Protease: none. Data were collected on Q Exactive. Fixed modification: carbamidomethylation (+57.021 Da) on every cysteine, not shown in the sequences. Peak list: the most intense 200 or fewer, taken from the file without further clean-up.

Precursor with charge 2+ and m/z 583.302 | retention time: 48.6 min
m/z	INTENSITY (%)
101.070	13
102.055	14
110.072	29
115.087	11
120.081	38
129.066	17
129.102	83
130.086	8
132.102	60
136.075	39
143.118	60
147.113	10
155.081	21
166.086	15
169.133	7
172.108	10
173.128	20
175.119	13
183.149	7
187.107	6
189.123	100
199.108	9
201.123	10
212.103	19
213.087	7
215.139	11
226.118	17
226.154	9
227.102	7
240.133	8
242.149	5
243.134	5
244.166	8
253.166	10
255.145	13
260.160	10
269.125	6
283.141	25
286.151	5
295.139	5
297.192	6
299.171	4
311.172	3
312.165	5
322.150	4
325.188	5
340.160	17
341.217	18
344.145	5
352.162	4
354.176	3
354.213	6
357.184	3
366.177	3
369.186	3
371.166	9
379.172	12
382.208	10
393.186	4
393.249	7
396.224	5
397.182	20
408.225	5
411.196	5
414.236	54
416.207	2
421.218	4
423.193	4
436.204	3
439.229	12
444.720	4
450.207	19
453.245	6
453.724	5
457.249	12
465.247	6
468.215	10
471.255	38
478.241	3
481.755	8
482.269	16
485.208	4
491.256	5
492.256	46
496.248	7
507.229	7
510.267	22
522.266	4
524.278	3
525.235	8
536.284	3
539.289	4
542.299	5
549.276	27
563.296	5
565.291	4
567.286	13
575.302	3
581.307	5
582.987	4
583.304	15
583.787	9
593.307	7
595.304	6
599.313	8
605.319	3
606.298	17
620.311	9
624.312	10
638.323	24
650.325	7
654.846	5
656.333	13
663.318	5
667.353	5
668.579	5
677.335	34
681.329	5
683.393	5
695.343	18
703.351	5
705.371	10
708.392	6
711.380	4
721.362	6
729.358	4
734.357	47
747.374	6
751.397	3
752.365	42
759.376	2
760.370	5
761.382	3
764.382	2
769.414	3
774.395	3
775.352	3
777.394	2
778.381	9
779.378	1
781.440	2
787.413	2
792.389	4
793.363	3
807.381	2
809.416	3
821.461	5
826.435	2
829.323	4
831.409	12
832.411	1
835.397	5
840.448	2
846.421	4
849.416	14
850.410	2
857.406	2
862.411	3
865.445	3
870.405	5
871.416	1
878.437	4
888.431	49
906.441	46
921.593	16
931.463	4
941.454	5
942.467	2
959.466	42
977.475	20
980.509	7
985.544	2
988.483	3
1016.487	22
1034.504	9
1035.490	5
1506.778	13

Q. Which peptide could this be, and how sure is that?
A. GAGPGGLGGAGPGAGL
Confidence: near certain, 99%

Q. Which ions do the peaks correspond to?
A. 101.070 a2, 129.066 b2, 132.102 y1, 155.081 int GP, 189.123 y2, 212.103 int GPG, 226.118 int AGP, 242.149 y3-18, 255.145 a4, 260.160 y3, 269.125 int GPGG, 283.141 b4, 299.171 y4-18, 312.165 a5, 322.150 b5-18, 325.188 int PGGL, 340.160 b5, 369.186 a6, 379.172 b6-18, 382.208 int PGGLG, 397.182 b6, 414.236 y5, 439.229 int PGGLGG, 471.255 y6, 482.269 a7, 492.256 b7-18, 510.267 b7, 539.289 a8, 542.299 y7, 549.276 b8-18, 567.286 b8, 583.304 precursor^2, 599.313 y8, 606.298 b9-18, 624.312 b9, 656.333 y9, 667.353 a10, 677.335 b10-18, 695.343 b10, 734.357 b11-18, 752.365 b11, 769.414 y10, 826.435 y11, 831.409 b12-18, 832.411 b12-18+i, 849.416 b12, 888.431 b13-18, 906.441 b13, 959.466 b14-18, 977.475 b14, 980.509 y13, 1016.487 b15-18, 1034.504 b15

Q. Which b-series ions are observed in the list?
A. b2, b4, b5, b6, b7, b8, b9, b10, b11, b12, b13, b14 and b15.